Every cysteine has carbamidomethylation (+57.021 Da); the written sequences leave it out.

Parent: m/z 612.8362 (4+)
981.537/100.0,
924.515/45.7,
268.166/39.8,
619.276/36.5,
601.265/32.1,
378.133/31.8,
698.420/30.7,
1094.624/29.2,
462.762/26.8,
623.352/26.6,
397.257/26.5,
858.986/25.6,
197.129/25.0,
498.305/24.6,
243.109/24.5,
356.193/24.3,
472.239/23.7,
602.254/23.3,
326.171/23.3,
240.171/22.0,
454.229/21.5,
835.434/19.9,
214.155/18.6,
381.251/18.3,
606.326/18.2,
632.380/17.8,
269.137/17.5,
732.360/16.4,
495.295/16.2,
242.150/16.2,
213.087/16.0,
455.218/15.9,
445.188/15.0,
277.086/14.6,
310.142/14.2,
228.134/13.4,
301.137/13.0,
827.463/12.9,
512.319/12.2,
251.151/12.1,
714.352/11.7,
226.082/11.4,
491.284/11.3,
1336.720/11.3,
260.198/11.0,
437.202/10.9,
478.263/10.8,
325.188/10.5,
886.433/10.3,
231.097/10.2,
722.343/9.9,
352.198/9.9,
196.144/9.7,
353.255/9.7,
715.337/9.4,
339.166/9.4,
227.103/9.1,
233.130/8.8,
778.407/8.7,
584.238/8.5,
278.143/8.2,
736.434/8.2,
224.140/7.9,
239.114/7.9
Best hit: QITEM(+15.99)LPGILNQLGPESLTHLK
Probability: 99%
PTMs: oxidation on M5
Formula: C108H182N28O34S
Calculated mass: 2447.3094 Da
Explained intensity: 75%
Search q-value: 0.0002
Source protein: Transcription factor BTF3 homolog (icd-1, Q18885)
Order not fixed by the main ion series: Q1-I2, T3-E4, P7-G8, N11-Q12, S17-L18, L21-K22
Annotated peaks: 213.087: int. TE-H2O, 214.155: a2, 224.140: b2-H2O, 227.103: int. PE, 228.134: int. LN, 231.097: int. TE, 239.114: int. TH, 242.150: b2, 243.109: int. NQ, 251.151: int. HL, 260.198: y2, 268.166: int. LPG, 277.086: int. EM(+15.99), 325.188: b3-H2O, 326.171: b3-NH3, 352.198: int. LTH, 356.193: int. LNQ, 378.133: int. TEM(+15.99), 381.251: int. LPGI, 397.257: y3, 454.229: b4-H2O, 455.218: b4-NH3, 462.762: y8(2+), 472.239: b4, 495.295: int. PGILN, 498.305: y4, 601.265: b5-H2O, 602.254: b5-NH3, 619.276: b5, 623.352: int. PGILNQ, 698.420: y6, 714.352: b6-H2O, 715.337: b6-NH3, 732.360: b6, 827.463: y7, 858.986: y16(2+), 886.433: b8, 924.515: y8, 981.537: y9, 1094.624: y10, 1336.720: y12

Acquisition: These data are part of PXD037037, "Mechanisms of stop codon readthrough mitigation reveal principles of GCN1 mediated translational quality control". Organisms in this study: Caenorhabditis elegans and Homo sapiens. The proteins had been digested by trypsin. Fragment spectra were generated by HCD and measured on Q Exactive HF.